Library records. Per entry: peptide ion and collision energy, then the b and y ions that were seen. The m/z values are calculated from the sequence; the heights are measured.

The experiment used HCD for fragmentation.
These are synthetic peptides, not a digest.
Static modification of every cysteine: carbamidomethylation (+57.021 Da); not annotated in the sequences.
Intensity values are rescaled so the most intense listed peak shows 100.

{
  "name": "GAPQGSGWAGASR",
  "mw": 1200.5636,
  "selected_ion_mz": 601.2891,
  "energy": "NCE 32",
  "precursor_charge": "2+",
  "mz_array": [129.066, 175.119, 226.119, 262.151, 324.167, 354.177, 390.210, 411.199, 461.247, 488.733, 498.231, 537.260, 555.252, 647.326, 704.347, 791.379, 848.401, 869.390, 940.427, 976.460, 1027.459, 1073.512],
  "intensity_array": [7.4, 72.1, 38.3, 4.2, 3.3, 0.3, 8.2, 3.2, 11.1, 7.5, 1.2, 100.0, 1.7, 3.3, 15.0, 10.6, 50.9, 3.4, 1.4, 18.6, 0.2, 3.3],
  "ion": ["b2", "y1", "b3", "y2", "y6^2", "b4", "y4", "b5", "y5", "y10^2", "b6", "y11^2", "b7", "y6", "y7", "y8", "y9", "b10", "b11", "y10", "b12", "y11"]
}

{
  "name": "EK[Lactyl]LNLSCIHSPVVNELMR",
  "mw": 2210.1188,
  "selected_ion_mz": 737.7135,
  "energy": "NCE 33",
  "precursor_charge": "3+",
  "mz_array": [175.119, 330.166, 419.243, 443.250, 591.308, 662.329, 761.397, 860.466, 957.519, 1019.011, 1044.551, 1181.609, 1294.694],
  "intensity_array": [39.7, 35.7, 7.1, 5.4, 9.9, 7.8, 11.9, 10.6, 100.0, 7.6, 60.2, 47.5, 12.8],
  "ion": ["y1", "b2", "y3", "b3", "y10^2", "y5", "y6", "y7", "y8", "b17^2", "y9", "y10", "y11"]
}

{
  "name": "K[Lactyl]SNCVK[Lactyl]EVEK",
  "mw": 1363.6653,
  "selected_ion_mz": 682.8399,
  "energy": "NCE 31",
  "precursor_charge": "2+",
  "mz_array": [147.113, 276.155, 288.155, 375.224, 402.198, 504.266, 582.782, 704.383, 803.451, 963.482],
  "intensity_array": [82.7, 76.8, 79.5, 42.5, 43.0, 66.2, 1.1, 100.0, 46.4, 0.8],
  "ion": ["y1", "y2", "b2", "y3", "b3", "y4", "y9^2", "y5", "y6", "y7"]
}

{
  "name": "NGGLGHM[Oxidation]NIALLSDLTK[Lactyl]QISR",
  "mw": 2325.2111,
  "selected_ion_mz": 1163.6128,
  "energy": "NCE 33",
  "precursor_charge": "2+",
  "mz_array": [175.119, 262.151, 375.235, 491.232, 503.294, 703.410, 804.457, 917.541, 964.517, 993.028, 1032.568, 1078.081, 1106.591, 1119.600, 1232.684, 1345.769, 1416.806, 1529.890, 1643.933, 1790.968],
  "intensity_array": [17.2, 9.8, 8.7, 5.2, 11.6, 12.5, 11.8, 43.9, 5.8, 5.6, 17.8, 2.6, 6.4, 66.0, 61.3, 50.3, 100.0, 19.0, 35.9, 8.0],
  "ion": ["y1", "y2", "y3", "b10^2", "y4", "y5", "y6", "y7", "y16^2", "y17^2", "y8", "y19^2", "y20^2", "y9", "y10", "y11", "y12", "y13", "y14", "y15"]
}

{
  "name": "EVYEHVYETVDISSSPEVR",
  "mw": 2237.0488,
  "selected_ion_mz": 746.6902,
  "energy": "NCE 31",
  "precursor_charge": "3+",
  "mz_array": [175.119, 229.118, 250.645, 274.187, 337.677, 392.182, 403.230, 437.735, 460.711, 495.249, 500.283, 525.232, 575.756, 587.315, 658.283, 674.347, 682.804, 739.346, 757.352, 761.379, 869.894, 874.463, 920.415, 989.490, 1032.476, 1049.457, 1088.558, 1150.505, 1249.573, 1364.600, 1477.685, 1564.717],
  "intensity_array": [28.6, 17.8, 3.0, 28.8, 2.1, 2.8, 1.2, 0.8, 1.0, 3.2, 40.1, 1.0, 7.2, 22.5, 8.9, 56.7, 1.3, 14.7, 15.8, 100.0, 1.2, 23.4, 10.7, 43.8, 1.6, 14.3, 1.9, 11.4, 1.8, 21.8, 0.3, 0.3],
  "ion": ["y1", "b2", "y4^2", "y2", "y6^2", "b3", "y3", "y8^2", "b7^2", "y9^2", "y4", "b8^2", "b9^2", "y5", "b5", "y6", "b11^2", "b12^2", "b6", "y7", "b15^2", "y8", "b7", "y9", "b18^2", "b8", "y10", "b9", "b10", "b11", "b12", "b13"]
}

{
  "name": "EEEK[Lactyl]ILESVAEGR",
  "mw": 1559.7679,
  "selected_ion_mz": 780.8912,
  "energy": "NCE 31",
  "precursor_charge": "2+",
  "mz_array": [175.119, 232.140, 259.092, 361.183, 388.135, 432.220, 472.235, 487.269, 515.751, 531.289, 565.285, 588.251, 618.321, 665.325, 701.335, 716.370, 747.363, 814.419, 860.447, 943.462, 973.531, 1030.494, 1173.647, 1302.690, 1386.663],
  "intensity_array": [86.2, 39.7, 15.3, 8.1, 13.3, 27.5, 2.4, 3.7, 1.7, 14.5, 2.1, 13.7, 35.7, 2.4, 14.7, 1.4, 33.3, 10.9, 100.0, 0.6, 61.4, 0.8, 14.0, 8.0, 0.4],
  "ion": ["y1", "y2", "b2", "y3", "b3", "y4", "b7^2", "y9^2", "b8^2", "y5", "b9^2", "b4", "y6", "b11^2", "b5", "y12^2", "y7", "b6", "y8", "b7", "y9", "b8", "y10", "y11", "b12"]
}

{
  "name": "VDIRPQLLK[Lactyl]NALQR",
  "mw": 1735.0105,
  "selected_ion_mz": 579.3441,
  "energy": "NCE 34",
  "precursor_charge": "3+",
  "mz_array": [175.119, 215.103, 303.178, 355.203, 401.233, 411.745, 416.262, 457.775, 484.288, 487.299, 568.345, 601.342, 626.872, 660.885, 704.923, 709.399, 761.465, 801.458, 818.978, 822.483, 914.542, 935.567, 1027.626, 1135.683, 1252.737],
  "intensity_array": [21.5, 13.0, 12.1, 10.9, 2.1, 8.9, 24.1, 2.2, 9.0, 29.8, 2.6, 100.0, 2.9, 1.5, 12.3, 32.2, 59.2, 77.4, 47.3, 42.3, 23.2, 26.8, 6.6, 4.9, 7.1],
  "ion": ["y1", "b2", "y2", "b6^2", "y6^2", "b7^2", "y3", "y7^2", "b4", "y4", "b9^2", "y5", "y10^2", "b11^2", "y11^2", "b6", "y12^2", "y6", "y13^2", "b7", "y7", "b8", "y8", "b9", "y10"]
}